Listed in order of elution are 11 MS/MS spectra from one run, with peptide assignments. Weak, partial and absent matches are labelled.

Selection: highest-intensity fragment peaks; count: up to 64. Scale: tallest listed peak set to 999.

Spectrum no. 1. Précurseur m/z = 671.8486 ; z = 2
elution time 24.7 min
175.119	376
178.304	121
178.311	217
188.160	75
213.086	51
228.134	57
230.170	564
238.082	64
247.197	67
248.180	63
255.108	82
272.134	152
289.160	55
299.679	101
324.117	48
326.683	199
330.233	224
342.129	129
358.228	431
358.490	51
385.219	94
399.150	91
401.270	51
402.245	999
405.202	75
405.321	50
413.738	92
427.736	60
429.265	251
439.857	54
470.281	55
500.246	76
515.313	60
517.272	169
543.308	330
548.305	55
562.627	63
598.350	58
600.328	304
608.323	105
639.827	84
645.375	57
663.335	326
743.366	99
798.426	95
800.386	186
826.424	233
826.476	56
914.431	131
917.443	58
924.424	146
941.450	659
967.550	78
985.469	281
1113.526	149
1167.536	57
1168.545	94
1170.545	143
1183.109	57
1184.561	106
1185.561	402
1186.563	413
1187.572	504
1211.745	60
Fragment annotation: {"y1+ +R": 175.119, "y2+ +N": 289.160, "y3+ +L": 402.245, "y4+ +D": 517.272, "y6+ +PE": 743.366, "y7+ +G": 800.386, "y8+ +N": 914.431, "y9+ +A": 985.469, "b1+ +[TMT6plex]-Q": 358.228, "b2+ +A": 429.265, "b3+ +N": 543.308, "b4+ +G": 600.328, "b6+ +PE": 826.424, "b7+ +D": 941.450, "y2-NH3+": 272.134, "y3-NH3+": 385.219, "y4-NH3+": 500.246, "b7-NH3+": 924.424, "a1+": 330.233, "a2+": 401.270, "a3+": 515.313, "a6+": 798.426, "precursor-NH3++": 663.335, "internal LN": 228.134, "internal PED-H2O": 324.117, "internal PED": 342.129, "internal GPED": 399.150, "intact tag": 230.170}
Peptide: [TMT6plex]-QANGPEDLNR, very high
Precursor error: -1.0 ppm
Protein's organism: Mus musculus
Observed mass: 1341.683 Da

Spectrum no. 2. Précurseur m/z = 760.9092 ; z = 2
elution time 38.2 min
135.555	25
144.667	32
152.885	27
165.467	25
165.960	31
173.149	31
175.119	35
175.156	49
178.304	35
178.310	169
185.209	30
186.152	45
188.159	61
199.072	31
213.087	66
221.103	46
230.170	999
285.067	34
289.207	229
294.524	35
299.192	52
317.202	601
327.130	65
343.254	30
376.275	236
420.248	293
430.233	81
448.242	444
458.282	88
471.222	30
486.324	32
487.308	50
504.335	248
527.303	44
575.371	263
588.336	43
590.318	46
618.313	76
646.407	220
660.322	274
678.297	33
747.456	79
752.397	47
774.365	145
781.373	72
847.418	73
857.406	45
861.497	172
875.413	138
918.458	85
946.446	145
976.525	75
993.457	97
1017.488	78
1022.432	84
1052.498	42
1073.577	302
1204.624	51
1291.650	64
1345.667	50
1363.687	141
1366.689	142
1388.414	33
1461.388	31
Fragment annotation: {"y1+ +K[TMT6plex]": 376.275, "y2+ +Q": 504.335, "y3+ +A": 575.371, "y4+ +A": 646.407, "y5+ +T": 747.456, "y6+ +N": 861.497, "y7+ +D": 976.525, "y8+ +P": 1073.577, "y9+ +M": 1204.624, "b1+ +[TMT6plex]-S": 317.202, "b2+ +M": 448.242, "b4+ +PD": 660.322, "b5+ +N": 774.365, "b6+ +T": 875.413, "b7+ +A": 946.446, "b8+ +A": 1017.488, "y2-H2O+": 486.324, "y2-NH3+": 487.308, "b2-H2O+": 430.233, "b6-H2O+": 857.406, "a1+": 289.207, "a2+": 420.248, "a6+": 847.418, "a7+": 918.458, "precursor-NH3++": 752.397, "internal PD": 213.087, "internal PDN": 327.130, "intact tag": 230.170}
Peptide: [TMT6plex]-SMPDNTAAQK[TMT6plex], very high
Precursor error: -2.1 ppm
Observed mass: 1519.804 Da

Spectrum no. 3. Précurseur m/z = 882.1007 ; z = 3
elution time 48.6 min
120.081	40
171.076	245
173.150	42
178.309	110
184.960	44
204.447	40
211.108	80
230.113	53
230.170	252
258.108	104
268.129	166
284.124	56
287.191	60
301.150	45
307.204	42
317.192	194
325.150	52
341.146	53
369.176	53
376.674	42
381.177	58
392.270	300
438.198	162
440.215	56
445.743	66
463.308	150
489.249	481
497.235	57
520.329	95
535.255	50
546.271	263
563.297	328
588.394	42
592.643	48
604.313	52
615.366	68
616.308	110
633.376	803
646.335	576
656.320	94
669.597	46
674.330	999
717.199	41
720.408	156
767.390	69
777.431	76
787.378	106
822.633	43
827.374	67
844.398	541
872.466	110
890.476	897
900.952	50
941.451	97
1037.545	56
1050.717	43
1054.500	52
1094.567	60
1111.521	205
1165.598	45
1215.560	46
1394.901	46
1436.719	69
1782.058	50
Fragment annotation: nothing assigned
Peptide: no confident match
Observed mass: 2643.280 Da

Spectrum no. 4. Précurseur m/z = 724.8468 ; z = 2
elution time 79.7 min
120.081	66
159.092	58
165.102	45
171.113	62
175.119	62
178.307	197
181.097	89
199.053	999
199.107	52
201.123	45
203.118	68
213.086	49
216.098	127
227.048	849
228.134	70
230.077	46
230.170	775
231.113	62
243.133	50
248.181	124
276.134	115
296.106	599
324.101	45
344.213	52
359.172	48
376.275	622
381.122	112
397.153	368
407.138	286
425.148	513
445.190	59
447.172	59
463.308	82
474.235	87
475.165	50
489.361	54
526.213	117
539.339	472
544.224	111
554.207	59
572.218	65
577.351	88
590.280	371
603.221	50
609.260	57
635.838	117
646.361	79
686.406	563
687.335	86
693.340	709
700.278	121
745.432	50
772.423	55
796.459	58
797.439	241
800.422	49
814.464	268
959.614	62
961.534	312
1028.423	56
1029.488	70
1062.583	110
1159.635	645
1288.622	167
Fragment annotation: {"b1+ +[TMT6plex]-N": 344.213, "b3+ +MD": 590.280, "b4+ +P": 687.335, "b5+ +L": 800.422, "b7+ +ND": 1029.488, "a5+": 772.423, "intact tag": 230.170}
Peptide: [TMT6plex]-NMDPLNDNVTS, low
Observed mass: 1447.679 Da

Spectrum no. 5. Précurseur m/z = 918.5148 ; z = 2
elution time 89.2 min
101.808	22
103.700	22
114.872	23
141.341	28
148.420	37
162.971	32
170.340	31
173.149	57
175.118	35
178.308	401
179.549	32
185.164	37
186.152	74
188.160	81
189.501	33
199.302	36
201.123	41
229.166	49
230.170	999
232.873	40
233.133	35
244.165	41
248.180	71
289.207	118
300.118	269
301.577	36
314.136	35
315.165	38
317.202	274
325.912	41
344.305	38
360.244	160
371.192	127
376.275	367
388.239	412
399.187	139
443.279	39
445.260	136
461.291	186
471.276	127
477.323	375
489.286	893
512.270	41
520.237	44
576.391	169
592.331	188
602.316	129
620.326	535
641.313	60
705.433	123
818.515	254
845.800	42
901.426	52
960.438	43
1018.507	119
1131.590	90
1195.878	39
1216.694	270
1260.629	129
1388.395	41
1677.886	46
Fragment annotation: {"y1+ +K[TMT6plex]": 376.275, "y2+ +T": 477.323, "y3+ +V": 576.391, "y4+ +E": 705.433, "y5+ +L": 818.515, "y9+": 1216.694, "b1+ +[TMT6plex]-S": 317.202, "b2+ +A": 388.239, "b3+ +T": 489.286, "b4+ +M": 620.326, "b8+": 1018.507, "b9+ +L": 1131.590, "b10+ +E": 1260.629, "b3-H2O+": 471.276, "b4-H2O+": 602.316, "b7-H2O+": 901.426, "a1+": 289.207, "a2+": 360.244, "a3+": 461.291, "a4+": 592.331, "internal VT": 201.123, "internal PSD": 300.118, "internal PSDV": 399.187, "internal PSDVL": 512.270, "internal PSDVLE": 641.313, "intact tag": 230.170}
Peptide: [TMT6plex]-SATMPSDVLEVTK[TMT6plex], very high
Precursor error: +1.9 ppm
Protein's organism: Mus musculus
Observed mass: 1835.015 Da

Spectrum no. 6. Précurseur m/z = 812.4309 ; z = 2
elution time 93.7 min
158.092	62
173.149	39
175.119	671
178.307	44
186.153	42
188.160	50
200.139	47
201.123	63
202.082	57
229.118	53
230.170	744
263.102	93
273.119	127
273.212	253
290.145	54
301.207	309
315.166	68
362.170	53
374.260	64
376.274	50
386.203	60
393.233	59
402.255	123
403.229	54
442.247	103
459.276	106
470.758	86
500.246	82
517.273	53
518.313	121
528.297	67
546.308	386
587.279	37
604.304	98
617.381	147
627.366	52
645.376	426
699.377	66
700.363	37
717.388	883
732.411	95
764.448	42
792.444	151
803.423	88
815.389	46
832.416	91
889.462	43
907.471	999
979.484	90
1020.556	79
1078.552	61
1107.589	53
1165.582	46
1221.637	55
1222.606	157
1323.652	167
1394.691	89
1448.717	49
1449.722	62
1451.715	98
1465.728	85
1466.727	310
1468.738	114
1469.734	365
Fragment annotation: {"y1+ +R": 175.119, "y2+ +D": 290.145, "y3+ +L": 403.229, "y4+ +N": 517.273, "y5+ +S": 604.304, "y6+ +I": 717.388, "y7+ +D": 832.416, "y8+ +F": 979.484, "y9+ +V": 1078.552, "y10+ +S": 1165.582, "y11+ +G": 1222.606, "y12+ +T": 1323.652, "b1+ +[TMT6plex]-A": 301.207, "b2+ +T": 402.255, "b3+ +G": 459.276, "b4+ +S": 546.308, "b5+ +V": 645.376, "b6+ +F": 792.444, "b7+ +D": 907.471, "b8+ +I": 1020.556, "b9+ +S": 1107.589, "b10+ +N": 1221.637, "y1-NH3+": 158.092, "y2-NH3+": 273.119, "y3-NH3+": 386.203, "y4-NH3+": 500.246, "y5-NH3+": 587.279, "y6-H2O+": 699.377, "y6-NH3+": 700.363, "y7-NH3+": 815.389, "b4-H2O+": 528.297, "b5-H2O+": 627.366, "b7-H2O+": 889.462, "a1+": 273.212, "a2+": 374.260, "a4+": 518.313, "a5+": 617.381, "a6+": 764.448, "precursor-H2O++": 803.423, "internal IS": 201.123, "internal SN": 202.082, "internal DI": 229.118, "internal FD": 263.102, "internal ISN": 315.166, "internal VFD": 362.170, "intact tag": 230.170}
Peptide: [TMT6plex]-ATGSVFDISNLDR, very high
Precursor error: +0.3 ppm
Protein's organism: Mus musculus
Observed mass: 1622.847 Da

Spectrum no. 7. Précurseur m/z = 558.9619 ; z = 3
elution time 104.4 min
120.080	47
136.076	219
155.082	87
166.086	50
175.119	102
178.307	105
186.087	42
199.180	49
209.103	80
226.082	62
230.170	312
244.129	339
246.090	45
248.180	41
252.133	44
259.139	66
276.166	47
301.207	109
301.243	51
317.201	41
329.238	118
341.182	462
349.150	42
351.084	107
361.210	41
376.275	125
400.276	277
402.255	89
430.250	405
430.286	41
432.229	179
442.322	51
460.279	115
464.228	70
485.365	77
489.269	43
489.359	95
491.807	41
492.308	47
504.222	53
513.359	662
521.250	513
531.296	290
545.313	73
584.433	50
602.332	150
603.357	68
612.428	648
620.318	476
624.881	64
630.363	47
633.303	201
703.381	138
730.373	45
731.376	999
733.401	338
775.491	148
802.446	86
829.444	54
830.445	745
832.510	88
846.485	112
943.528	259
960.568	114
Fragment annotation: {"y3+ +PGA": 244.129, "y4+ +P": 341.182, "b1+ +[TMT6plex]-V": 329.238, "b2+ +A": 400.276, "b3+ +L": 513.359, "b4+ +V": 612.428, "b5+ +Y": 775.491, "b6+ +G": 832.510, "b7+ +Q": 960.568, "a1+": 301.243, "a3+": 485.365, "a4+": 584.433, "internal PPG": 252.133, "internal YGQ": 349.150, "Y immonium": 136.076, "intact tag": 230.170}
Peptide: [TMT6plex]-VALVYGQMNEPPGA, very high
Precursor error: -0.7 ppm
Protein's organism: Mus musculus
Observed mass: 1673.864 Da

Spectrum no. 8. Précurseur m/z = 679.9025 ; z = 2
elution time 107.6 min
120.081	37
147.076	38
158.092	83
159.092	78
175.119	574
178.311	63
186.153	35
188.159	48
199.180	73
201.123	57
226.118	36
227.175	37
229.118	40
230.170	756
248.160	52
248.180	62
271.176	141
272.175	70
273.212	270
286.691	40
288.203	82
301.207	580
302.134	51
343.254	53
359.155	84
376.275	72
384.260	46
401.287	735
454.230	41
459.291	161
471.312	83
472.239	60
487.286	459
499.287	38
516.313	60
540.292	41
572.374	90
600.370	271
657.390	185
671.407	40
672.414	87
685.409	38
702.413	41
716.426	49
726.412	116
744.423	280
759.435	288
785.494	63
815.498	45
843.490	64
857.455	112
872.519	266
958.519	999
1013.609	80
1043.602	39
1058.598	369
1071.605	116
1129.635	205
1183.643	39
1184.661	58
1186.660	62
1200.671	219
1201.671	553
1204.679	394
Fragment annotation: {"y1+ +R": 175.119, "y2+ +L": 288.203, "y3+ +I": 401.287, "y4+ +D": 516.313, "y6+ +SV": 702.413, "y7+ +G": 759.435, "y8+ +I": 872.519, "y9+ +W": 1058.598, "b1+ +[TMT6plex]-A": 301.207, "b2+ +W": 487.286, "b3+ +I": 600.370, "b4+ +G": 657.390, "b5+ +S": 744.423, "b6+ +V": 843.490, "b7+ +D": 958.519, "b8+ +I": 1071.605, "y1-NH3+": 158.092, "y2-NH3+": 271.176, "y3-NH3+": 384.260, "y4-NH3+": 499.287, "b5-H2O+": 726.412, "a1+": 273.212, "a2+": 459.291, "a3+": 572.374, "a5+": 716.426, "a6+": 815.498, "a8+": 1043.602, "internal IL-CO": 199.180, "internal DI-CO": 201.123, "internal IL": 227.175, "internal DI": 229.118, "internal SVD": 302.134, "internal GSVD": 359.155, "W immonium": 159.092, "intact tag": 230.170}
Peptide: [TMT6plex]-AWIGSVDILR, very high
Precursor error: -1.2 ppm
Protein's organism: Mus musculus
Observed mass: 1357.790 Da

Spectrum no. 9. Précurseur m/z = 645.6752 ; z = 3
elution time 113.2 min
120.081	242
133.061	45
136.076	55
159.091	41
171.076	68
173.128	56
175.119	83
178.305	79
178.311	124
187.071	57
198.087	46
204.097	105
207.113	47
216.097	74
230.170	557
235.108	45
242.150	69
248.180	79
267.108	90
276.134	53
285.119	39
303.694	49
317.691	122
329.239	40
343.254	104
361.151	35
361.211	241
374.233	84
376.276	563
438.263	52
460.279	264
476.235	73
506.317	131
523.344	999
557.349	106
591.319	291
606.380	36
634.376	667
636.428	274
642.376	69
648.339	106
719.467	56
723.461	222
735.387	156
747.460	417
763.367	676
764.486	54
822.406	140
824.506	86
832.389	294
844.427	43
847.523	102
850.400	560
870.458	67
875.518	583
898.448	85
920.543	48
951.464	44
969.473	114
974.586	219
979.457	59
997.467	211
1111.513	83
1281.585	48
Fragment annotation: {"y1+ +K[TMT6plex]": 376.276, "y2+ +F": 523.344, "y3+ +L": 636.428, "y4+ +S": 723.461, "y5+ +T": 824.506, "b1+ +[TMT6plex]-M": 361.211, "b2+ +V": 460.279, "b3+ +M": 591.319, "b4+ +G": 648.339, "b5+ +D": 763.367, "b6+ +S": 850.400, "b7+ +F": 997.467, "b8+ +N": 1111.513, "y2-NH3+": 506.317, "y6-H2O+": 920.543, "b6-H2O+": 832.389, "b7-H2O+": 979.457, "b10-H2O+": 1281.585, "a6+": 822.406, "a7+": 969.473, "internal NT-H2O": 198.087, "internal SF-CO": 207.113, "internal NT": 216.097, "internal SF": 235.108, "F immonium": 120.081, "intact tag": 230.170}
Peptide: [TMT6plex]-MVMGDSFNTSLFK[TMT6plex], very high
Precursor error: -0.5 ppm
Observed mass: 1934.004 Da

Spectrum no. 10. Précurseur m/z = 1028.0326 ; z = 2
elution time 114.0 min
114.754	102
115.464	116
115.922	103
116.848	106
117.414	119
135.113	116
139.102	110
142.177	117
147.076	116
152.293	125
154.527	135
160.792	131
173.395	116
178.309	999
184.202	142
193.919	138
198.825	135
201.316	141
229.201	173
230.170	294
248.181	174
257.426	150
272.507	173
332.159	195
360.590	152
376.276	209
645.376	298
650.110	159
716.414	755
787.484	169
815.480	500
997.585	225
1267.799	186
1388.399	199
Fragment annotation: {"y1+ +Q": 147.076, "b4+": 645.376, "b5+ +A": 716.414, "b6+ +V": 815.480, "b8-H2O+": 997.585, "a6+": 787.484, "internal PAY": 332.159, "intact tag": 230.170}
Peptide: [TMT6plex]-TVTNAVVTVPAYFNDSQ, moderate
Observed mass: 2054.051 Da

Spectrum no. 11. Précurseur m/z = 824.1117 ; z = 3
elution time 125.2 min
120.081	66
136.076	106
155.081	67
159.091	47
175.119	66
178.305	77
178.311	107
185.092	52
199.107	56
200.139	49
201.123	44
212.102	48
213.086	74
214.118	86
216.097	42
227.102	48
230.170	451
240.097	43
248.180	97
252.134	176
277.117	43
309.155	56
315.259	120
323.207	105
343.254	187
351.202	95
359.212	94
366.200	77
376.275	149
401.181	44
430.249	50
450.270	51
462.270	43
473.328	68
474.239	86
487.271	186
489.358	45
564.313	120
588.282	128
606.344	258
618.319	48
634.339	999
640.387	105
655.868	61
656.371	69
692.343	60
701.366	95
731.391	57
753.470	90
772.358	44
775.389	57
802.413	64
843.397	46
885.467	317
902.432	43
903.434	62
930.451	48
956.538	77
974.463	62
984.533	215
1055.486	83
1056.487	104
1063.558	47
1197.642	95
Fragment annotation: {"b1+ +[TMT6plex]-E": 359.212, "b2+ +A": 430.249, "b3+ +G": 487.271, "b4+ +F": 634.339, "b5+ +P": 731.391, "b7+ +PG": 885.467, "b8+ +V": 984.533, "b10+ +VN": 1197.642, "y2-H2O+": 201.123, "a4+": 606.344, "a8+": 956.538, "internal PPG": 252.134, "internal PPGV": 351.202, "internal PPGVV": 450.270, "internal PPGVVN": 564.313, "F immonium": 120.081, "Y immonium": 136.076, "intact tag": 230.170}
Peptide: [TMT6plex]-EAGFPPGVVNIVPGYGPTAGAAIS, high
Precursor error: +1.1 ppm
Protein's organism: Mus musculus
Observed mass: 2469.313 Da

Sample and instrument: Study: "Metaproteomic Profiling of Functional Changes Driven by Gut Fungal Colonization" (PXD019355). The sample comes from Mus musculus. Gnotobiotic mice were colonized with a bacterial consortium, a fungal consortium, both, or kept germ-free to study how gut fungi change the host proteome. Jejunal tissue was analysed with TMT 6-plex labelling, with several samples mixed in each run. Jejunal tissue lysed by bead-beating, trypsin digested, TMT 6-plex labelled, C18 nanoLC 120 min gradient, Orbitrap Fusion Lumos with MS2 and MS3 (SPS) acquisition. Conditions of this sample: material: jejunal tissue. Protein cleavage by trypsin. Fragment spectra were generated by HCD and measured on Orbitrap Fusion Lumos.